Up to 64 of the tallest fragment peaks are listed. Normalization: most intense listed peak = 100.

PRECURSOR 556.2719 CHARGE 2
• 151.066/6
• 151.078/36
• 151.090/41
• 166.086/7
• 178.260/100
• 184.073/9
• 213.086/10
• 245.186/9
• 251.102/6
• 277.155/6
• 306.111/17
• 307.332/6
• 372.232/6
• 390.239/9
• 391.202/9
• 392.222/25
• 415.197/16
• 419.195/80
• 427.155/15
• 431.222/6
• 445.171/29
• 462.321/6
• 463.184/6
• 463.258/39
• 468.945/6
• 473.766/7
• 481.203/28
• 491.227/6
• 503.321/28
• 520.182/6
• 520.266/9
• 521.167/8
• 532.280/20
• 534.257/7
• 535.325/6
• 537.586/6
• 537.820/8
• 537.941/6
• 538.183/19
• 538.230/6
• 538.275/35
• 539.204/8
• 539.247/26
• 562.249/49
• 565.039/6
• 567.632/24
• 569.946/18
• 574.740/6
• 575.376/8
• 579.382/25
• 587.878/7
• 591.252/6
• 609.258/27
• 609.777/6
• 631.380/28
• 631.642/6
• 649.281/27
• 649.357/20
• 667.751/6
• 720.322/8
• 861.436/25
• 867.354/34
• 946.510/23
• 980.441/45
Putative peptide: SYPDVSAM[+15.9949]IL, 99%
Modified residues: oxidation on M8; Calculated mass: 1110.5267 Da; Explained intensity: 39%; Bond coverage: 7 of 9; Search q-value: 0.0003; Source protein: Phosphatidylserine lipase ABHD16A (ABHD16A, O95870); Observed mass: 1110.529 Da; Stretches of unproven order: S1-Y2, P3-D4
Ion assignments: y2 = 245.186; y3 = 392.222; y4 = 463.258; y6 = 649.357; y8 = 861.436; b2 = 251.102; b4 = 463.184; b5 = 562.249; b6 = 649.281; b7 = 720.322; b8 = 867.354; b9 = 980.441; y5-H2O = 532.280; b4-H2O = 445.171; a5 = 534.257; int. SAM[+15.9949] = 306.111; int. SAM[+15.9949]I = 419.195

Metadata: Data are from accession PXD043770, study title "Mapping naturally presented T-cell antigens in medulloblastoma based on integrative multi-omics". The sample originates from Homo sapiens. Conditions of this sample: material: brain tumor tissue; clinical group: medulloblastoma; extract: HLA class I immunoprecipitation (W6/32). Note that the peptides were measured with no protease digestion. Instrument used: Orbitrap Fusion Lumos. Fragmentation used: CID.